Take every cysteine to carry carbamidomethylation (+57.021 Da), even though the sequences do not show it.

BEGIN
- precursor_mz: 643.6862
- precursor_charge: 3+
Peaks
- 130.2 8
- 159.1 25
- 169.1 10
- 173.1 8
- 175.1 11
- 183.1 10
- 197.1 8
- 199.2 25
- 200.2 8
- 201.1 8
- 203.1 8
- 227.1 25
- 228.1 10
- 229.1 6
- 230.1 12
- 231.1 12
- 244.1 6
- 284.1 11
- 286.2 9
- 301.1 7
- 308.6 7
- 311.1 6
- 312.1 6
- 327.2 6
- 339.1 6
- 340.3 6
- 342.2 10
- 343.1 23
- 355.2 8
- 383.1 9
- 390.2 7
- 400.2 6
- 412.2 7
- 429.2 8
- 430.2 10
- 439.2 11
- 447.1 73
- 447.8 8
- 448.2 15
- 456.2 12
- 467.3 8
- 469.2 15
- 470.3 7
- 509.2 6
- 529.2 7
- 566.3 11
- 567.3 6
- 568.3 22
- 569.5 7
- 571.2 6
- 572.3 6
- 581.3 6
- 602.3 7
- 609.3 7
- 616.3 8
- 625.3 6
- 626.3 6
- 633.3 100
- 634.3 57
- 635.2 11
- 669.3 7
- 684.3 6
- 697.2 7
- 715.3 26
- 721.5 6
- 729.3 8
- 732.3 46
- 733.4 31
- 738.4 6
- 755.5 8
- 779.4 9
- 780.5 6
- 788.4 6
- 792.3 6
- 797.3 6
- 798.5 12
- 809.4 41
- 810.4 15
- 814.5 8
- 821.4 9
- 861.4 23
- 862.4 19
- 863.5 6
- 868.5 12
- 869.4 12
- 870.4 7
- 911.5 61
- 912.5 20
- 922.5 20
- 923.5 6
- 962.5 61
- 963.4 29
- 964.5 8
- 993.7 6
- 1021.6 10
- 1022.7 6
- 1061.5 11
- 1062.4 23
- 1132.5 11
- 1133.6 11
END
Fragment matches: 175.1 is y1+ +R, 390.2 is y3+ +SQ, 447.1 is y4+ +G, 633.3 is y5+ +W, 732.3 is y6+ +V, 861.4 is y7+ +E, 962.5 is y8+ +T, 1061.5 is y9+ +V, 1132.5 is y10+ +A, 227.1 is b2+ +LL, 469.2 is b4+ +LE, 568.3 is b5+ +V, 669.3 is b6+ +T, 868.5 is b8+ +QA, 286.2 is y2-NH3+, 616.3 is y5-NH3+, 715.3 is y6-NH3+, 779.4 is b7-H2O+, 199.2 is a2+, 312.1 is a3+, 159.1 is W immonium, 569.5 is b5+ iso1, 963.4 is y8+ iso1
Possible sequences:
  LLLEVTQAVTEVWGSQR [0.99]
Modified residues: none | Elemental formula: C86H141N23O27 | Calculated monoisotopic mass: 1928.0367 Da | Precursor mass error: +0.0 ppm | Explained intensity: 40% | Cleavages seen: 13 of 16 | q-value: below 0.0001 | From protein: NADH:flavin oxidoreductase/NADH oxidase (Tery_3133, Q10ZR1) | Organism: Trichodesmium erythraeum

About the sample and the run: Source organism: Trichodesmium erythraeum IMS101. Sample details: strain: IMS101. Protease for the digest: trypsin. Spectra from Orbitrap Fusion. Fragment m/z values are accurate only to about 0.5.